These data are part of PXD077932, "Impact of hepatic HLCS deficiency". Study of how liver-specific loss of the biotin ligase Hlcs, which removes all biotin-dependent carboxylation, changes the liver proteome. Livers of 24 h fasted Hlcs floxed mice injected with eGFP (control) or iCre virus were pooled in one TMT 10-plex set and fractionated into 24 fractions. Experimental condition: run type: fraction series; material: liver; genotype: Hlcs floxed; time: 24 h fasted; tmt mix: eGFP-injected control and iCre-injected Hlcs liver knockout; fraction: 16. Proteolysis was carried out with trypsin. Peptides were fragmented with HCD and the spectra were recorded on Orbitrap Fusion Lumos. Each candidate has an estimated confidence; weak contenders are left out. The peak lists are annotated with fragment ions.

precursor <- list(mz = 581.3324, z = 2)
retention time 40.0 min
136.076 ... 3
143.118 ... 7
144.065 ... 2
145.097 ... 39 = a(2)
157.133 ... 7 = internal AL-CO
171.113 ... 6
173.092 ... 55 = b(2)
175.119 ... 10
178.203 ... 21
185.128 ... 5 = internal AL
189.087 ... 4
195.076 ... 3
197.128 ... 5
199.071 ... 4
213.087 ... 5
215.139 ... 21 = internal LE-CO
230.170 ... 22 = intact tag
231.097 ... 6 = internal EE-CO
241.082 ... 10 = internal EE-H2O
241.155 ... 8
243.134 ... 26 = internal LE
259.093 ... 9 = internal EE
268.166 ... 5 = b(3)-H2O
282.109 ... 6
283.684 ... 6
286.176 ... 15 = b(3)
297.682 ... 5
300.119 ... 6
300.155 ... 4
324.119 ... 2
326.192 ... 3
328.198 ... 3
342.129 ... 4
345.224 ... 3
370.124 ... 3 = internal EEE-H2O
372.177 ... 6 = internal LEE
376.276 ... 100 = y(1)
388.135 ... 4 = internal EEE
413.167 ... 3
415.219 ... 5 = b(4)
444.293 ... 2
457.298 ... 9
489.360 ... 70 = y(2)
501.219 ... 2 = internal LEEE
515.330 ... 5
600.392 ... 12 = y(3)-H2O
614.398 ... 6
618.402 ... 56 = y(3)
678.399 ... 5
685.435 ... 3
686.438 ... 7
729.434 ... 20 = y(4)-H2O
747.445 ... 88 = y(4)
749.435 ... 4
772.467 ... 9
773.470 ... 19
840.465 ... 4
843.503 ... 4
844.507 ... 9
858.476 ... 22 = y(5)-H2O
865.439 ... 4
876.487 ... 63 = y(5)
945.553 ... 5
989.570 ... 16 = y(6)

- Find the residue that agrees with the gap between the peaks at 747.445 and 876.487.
  The gap is 129.042, which matches glutamate (E), residue mass 129.043.

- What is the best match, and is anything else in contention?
  TALEEEIK[+229.1629] (confidence 99%)

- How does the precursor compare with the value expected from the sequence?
  The theoretical value, m/z 581.3319, yields a relative error of +0.9 ppm.

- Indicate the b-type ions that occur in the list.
  b2, b3 and b4.

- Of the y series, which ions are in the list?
  y1, y2, y3, y4, y5 and y6.

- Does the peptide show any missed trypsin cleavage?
  Missed sites: 0.